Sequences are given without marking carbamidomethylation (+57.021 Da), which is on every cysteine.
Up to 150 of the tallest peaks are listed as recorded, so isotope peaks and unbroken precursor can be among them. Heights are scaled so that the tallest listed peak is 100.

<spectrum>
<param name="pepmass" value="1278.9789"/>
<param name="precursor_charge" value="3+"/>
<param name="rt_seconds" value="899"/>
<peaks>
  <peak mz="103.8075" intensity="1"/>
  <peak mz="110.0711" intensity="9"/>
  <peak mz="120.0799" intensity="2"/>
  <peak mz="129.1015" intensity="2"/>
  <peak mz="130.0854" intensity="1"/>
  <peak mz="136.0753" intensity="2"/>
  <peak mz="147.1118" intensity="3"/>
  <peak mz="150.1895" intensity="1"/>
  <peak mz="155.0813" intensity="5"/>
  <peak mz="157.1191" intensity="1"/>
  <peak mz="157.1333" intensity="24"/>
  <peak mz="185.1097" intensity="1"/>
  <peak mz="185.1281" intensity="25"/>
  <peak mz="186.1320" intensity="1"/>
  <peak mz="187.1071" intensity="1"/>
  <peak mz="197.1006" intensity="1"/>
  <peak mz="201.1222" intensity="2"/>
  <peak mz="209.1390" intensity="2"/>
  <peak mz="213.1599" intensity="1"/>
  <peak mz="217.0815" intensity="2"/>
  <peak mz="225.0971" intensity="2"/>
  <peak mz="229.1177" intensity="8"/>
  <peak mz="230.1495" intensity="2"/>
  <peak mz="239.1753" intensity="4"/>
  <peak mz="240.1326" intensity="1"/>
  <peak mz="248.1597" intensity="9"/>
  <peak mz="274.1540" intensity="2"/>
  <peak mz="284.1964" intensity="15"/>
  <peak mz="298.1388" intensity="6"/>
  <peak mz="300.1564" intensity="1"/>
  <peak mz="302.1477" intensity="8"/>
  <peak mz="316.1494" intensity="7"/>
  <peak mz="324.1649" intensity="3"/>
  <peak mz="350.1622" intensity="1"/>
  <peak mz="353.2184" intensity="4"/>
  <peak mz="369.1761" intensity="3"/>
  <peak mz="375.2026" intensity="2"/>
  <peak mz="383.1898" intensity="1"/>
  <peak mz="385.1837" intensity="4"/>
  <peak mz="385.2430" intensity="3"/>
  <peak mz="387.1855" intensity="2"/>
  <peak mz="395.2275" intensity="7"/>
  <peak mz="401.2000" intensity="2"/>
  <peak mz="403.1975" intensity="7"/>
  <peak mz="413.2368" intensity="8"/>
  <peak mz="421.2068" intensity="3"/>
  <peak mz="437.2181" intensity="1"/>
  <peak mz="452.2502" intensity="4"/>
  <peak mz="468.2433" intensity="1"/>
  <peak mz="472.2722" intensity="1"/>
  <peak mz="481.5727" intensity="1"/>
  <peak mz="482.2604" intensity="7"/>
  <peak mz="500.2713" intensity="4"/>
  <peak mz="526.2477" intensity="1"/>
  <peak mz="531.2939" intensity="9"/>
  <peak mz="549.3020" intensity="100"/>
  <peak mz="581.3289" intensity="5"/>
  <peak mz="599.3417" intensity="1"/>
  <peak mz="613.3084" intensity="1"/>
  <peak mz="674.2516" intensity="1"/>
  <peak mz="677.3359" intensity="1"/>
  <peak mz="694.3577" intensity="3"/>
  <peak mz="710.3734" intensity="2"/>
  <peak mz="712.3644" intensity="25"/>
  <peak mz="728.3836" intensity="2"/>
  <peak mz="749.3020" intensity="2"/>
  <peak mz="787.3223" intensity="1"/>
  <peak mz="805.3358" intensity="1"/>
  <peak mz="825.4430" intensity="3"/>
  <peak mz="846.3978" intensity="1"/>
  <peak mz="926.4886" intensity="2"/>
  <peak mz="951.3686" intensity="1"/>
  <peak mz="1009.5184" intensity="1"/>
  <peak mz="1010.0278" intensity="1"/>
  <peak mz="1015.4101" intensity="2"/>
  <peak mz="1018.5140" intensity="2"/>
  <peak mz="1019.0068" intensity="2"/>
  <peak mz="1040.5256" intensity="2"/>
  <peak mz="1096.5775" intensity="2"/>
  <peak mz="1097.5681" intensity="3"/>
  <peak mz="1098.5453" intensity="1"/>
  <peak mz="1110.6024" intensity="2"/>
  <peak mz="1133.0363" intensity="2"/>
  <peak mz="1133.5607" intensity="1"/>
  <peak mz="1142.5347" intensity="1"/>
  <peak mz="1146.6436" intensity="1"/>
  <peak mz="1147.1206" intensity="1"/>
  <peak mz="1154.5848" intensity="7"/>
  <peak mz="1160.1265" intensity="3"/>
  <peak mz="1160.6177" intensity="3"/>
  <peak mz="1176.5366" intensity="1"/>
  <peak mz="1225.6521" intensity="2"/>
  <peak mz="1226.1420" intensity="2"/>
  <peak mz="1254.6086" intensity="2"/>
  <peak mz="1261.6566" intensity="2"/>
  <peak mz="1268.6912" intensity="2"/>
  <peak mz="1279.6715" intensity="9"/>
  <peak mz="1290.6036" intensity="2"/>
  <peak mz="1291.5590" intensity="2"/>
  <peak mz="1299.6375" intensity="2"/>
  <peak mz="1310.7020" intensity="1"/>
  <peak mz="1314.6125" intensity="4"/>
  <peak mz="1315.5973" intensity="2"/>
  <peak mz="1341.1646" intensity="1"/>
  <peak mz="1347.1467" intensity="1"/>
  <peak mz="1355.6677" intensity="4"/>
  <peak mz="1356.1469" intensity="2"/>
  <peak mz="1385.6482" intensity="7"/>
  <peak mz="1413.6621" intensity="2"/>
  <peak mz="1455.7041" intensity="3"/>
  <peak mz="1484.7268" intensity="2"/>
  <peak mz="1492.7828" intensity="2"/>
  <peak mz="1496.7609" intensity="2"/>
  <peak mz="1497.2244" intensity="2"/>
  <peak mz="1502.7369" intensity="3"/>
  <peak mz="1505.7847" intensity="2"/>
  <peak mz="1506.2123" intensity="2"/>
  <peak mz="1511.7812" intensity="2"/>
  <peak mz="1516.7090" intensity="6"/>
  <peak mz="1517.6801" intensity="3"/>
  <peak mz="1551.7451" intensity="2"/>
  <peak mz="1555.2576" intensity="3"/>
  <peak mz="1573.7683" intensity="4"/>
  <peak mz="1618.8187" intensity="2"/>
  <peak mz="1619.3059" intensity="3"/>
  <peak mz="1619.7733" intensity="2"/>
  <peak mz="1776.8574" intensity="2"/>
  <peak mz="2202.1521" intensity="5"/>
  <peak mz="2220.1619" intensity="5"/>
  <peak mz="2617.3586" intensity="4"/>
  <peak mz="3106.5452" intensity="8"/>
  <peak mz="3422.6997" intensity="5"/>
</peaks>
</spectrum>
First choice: AIVESVESCEISLRPLLVSHVMACGGNTLYPGFTK (prob. 0.99)
Calculated mass: 3833.9154 Da; Precursor error: -0.1 ppm; Intensity explained: 74%; Measured neutral mass: 3833.915 Da; Residues the ladder does not order: A1-I2, S8-R14, P15-H20
Fragment ions: 147.1118 is y1 +K, 248.1597 is y2 +T, 395.2275 is y3 +F, 452.2502 is y4 +G, 549.3020 is y5 +P, 712.3644 is y6 +Y, 825.4430 is y7 +L, 926.4886 is y8 +T, 1040.5256 is y9 +N, 1097.5681 is y10 +G, 1154.5848 is y11 +G, 1314.6125 is y12 +C, 1385.6482 is y13 +A, 1516.7090 is y14 +M, 1618.8187 is y29(2+), 3422.6997 is y31 +SV, 185.1281 is b2 +AI, 284.1964 is b3 +V, 413.2368 is b4 +E, 500.2713 is b5 +S, 599.3417 is b6 +V, 728.3836 is b7 +E, 1573.7683 is b14, 2220.1619 is b20, 1110.6024 is b20(2+), 1160.1265 is b21(2+) +V, 1225.6521 is b22(2+) +M, 1341.1646 is b24(2+) +AC, 129.1015 is y1-18, 130.0854 is y1-17, 230.1495 is y2-18, 531.2939 is y5-18, 694.3577 is y6-18, 482.2604 is b5-18, 581.3289 is b6-18, 710.3734 is b7-18, 2202.1521 is b20-18, 1496.7609 is b28-18(2+), 1497.2244 is b28-17(2+), 3106.5452 is b29-17, 157.1333 is a2, 385.2430 is a4, 472.2722 is a5, 155.0813 is int PG, 187.1071 is int SV, 201.1222 is int IS, 213.1599 is int IV, 217.0815 is int ES, 225.0971 is int SH, 229.1177 is int VE, 298.1388 is int VES-18, 302.1477 is int PGF, 316.1494 is int VES, 324.1649 is int VSH, 403.1975 is int PGFT, 110.0711 is Imm-H, 120.0799 is Imm-F, 136.0753 is Imm-Y, 186.1320 is b2+i

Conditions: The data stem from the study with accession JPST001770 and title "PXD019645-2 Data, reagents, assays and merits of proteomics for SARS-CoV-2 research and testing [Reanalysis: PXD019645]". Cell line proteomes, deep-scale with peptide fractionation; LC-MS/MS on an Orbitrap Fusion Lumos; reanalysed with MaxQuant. Proteins were digested with trypsin. The data come from Orbitrap Fusion Lumos.